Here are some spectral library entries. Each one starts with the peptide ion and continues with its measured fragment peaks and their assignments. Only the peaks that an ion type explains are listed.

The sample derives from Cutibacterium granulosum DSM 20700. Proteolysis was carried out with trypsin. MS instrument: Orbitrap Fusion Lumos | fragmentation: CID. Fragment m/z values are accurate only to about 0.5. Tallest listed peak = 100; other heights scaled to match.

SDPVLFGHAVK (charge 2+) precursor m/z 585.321
317.28(3.3) (y3);371.21(6.5) (a4);399.18(7.6) (b4);484.44(100.0) (y9++);511.34(13.6) (y5)
512.34(21.9) (b5);576.59(11.7) (p-H2O++);658.34(23.1) (y6);771.45(23.7) (y7);772.40(11.9) (y7 M+1)
967.54(6.2) (y9);1023.66(6.5) (b10)
Match confidence: firm